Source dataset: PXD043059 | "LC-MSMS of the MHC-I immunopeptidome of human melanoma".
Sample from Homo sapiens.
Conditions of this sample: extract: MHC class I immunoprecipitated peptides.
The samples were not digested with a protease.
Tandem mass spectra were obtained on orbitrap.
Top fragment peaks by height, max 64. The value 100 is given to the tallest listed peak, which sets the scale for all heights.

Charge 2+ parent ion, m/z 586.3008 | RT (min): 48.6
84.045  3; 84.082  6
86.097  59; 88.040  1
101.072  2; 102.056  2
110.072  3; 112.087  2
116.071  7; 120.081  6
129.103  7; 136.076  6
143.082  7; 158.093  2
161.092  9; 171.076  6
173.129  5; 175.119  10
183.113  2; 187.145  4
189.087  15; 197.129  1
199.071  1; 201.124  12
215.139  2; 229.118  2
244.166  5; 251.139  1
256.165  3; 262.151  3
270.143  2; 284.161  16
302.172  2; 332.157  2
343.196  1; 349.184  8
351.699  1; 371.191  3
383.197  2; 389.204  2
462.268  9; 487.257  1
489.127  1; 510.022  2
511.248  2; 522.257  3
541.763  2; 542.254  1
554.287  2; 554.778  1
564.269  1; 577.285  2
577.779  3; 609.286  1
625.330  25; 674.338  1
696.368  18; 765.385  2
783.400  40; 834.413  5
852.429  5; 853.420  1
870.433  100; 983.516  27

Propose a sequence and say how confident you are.
  STISSAYLSSR | 99%

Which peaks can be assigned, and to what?
86.097 is L/I immonium | 112.087 is R-NH3 immonium | 136.076 is Y immonium | 158.093 is y1-NH3 | 161.092 is a2 | 171.076 is b2-H2O | 173.129 is int. IS-CO | 175.119 is y1 | 183.113 is int. IS-H2O | 187.145 is int. TI-CO | 189.087 is b2 | 197.129 is int. TI-H2O | 201.124 is int. IS | 215.139 is int. TI | 262.151 is y2 | 284.161 is b3-H2O | 302.172 is b3 | 332.157 is y3-NH3 | 349.184 is y3 | 371.191 is b4-H2O | 383.197 is y7-H2O^2 | 389.204 is b4 | 462.268 is y4 | 625.330 is y5 | 696.368 is y6 | 765.385 is y7-H2O | 783.400 is y7 | 852.429 is y8-H2O | 870.433 is y8 | 983.516 is y9

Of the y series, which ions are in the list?
y1, y2, y3, y4, y5, y6, y7, y8 and y9.

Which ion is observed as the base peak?
m/z 870.433 is due to y8, that is, the last 8 residues (SSAYLSSR), charge 1+.

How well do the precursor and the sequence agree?
We calculate m/z 586.3013, so the error is -0.9 ppm.